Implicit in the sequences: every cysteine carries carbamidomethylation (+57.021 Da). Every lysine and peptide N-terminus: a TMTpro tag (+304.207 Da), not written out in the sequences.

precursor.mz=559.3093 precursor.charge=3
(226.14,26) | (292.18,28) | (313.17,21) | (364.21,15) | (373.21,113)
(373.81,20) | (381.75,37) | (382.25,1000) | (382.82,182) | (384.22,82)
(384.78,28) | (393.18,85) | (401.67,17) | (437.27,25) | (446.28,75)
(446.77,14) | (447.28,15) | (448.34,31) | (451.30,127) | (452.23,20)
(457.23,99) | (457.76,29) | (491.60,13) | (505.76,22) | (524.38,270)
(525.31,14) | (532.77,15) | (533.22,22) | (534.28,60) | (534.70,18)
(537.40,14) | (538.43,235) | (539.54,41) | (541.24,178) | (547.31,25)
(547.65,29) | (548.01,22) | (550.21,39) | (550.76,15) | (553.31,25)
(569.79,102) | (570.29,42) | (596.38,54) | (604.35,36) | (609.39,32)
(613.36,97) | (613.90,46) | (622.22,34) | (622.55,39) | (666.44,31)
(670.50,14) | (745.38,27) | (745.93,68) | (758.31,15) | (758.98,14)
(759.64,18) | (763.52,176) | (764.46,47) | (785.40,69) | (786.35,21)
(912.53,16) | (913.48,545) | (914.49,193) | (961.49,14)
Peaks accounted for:
451.30,y1 +K
226.14,y1++
538.43,y2 +S
609.39,y3 +A
666.44,y4 +G
763.52,y5 +P
382.25,y5++
446.28,y6++ +Q
785.40,b4
393.18,b4++
913.48,b5 +Q
457.23,b5++
505.76,b6++ +P
534.28,b7++ +G
373.21,y5-H2O++
452.23,y1 isotope
539.54,y2 isotope
764.46,y5 isotope
786.35,b4 isotope
914.49,b5 isotope
Plausible peptides:
- ESTYQPGASK: 99%
PTMs: only the fixed ones | Monoisotopic mass: 1674.9074 Da | Mass error: -0.8 ppm | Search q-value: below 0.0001 | Order taken from the database: E1-Y4

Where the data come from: Organism: Streptomyces formicae. The sample: material: whole-cell biomass; medium: SFM agar; time: 5 days growth. Proteolysis: trypsin. Spectra from Orbitrap Eclipse, fragmentation method CID. Low-resolution MS/MS; allow 0.5 m/z on fragment masses.